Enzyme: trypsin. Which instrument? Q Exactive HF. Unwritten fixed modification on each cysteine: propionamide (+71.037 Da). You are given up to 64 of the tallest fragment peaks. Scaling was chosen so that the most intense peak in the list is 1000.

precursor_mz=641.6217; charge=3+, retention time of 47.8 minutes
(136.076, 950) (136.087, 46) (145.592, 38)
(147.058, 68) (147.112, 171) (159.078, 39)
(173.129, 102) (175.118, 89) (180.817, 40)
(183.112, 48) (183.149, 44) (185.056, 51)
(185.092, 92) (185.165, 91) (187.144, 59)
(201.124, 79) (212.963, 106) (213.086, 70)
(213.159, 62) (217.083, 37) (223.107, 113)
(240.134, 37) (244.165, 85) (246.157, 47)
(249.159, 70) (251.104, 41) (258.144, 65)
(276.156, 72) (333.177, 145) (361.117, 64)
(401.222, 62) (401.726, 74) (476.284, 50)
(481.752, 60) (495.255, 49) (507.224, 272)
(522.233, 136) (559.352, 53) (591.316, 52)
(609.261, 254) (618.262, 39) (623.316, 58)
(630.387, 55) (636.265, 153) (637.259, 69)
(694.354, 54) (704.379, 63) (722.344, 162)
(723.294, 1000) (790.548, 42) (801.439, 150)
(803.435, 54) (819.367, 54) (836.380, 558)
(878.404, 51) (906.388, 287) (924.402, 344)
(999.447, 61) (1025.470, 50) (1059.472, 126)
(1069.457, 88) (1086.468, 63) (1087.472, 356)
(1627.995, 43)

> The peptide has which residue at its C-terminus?
Lysine (K).

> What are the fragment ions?
147.112 is y1 +K | 276.156 is y2 +E | 333.177 is y3 +G | 507.224 is y4 +C | 636.265 is y5 +E | 723.294 is y6 +S | 836.380 is y7 +L | 999.447 is y8 +Y | 1086.468 is y9 +S | 522.233 is b4 | 609.261 is b5 +S | 722.344 is b6 +I | 924.402 is b8 +DS | 1087.472 is b9 +Y | 258.144 is y2-H2O | 618.262 is y5-H2O | 819.367 is b7-H2O | 906.388 is b8-H2O | 1069.457 is b9-H2O | 694.354 is a6 | 1059.472 is a9 | 173.129 is int(SI-CO) | 183.112 is int(SI-H2O) | 201.124 is int(SI) | 217.083 is int(SE) | 223.107 is int(SY-CO) | 251.104 is int(SY) | 361.117 is int(ECG) | 136.076 is Imm-Y

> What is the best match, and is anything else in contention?
SRYDSIDSYLSECGEK
Assignment confidence: near certain

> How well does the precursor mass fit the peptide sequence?
Against the calculated m/z of 641.6194, the error is +3.6 ppm.

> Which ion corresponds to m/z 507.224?
The peak at m/z 507.224 is y4: the last 4 residues (CGEK), charge 1+.

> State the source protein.
Glutamate--cysteine ligase (GCLC, A0A3Q1MN33), residues 333 to 348.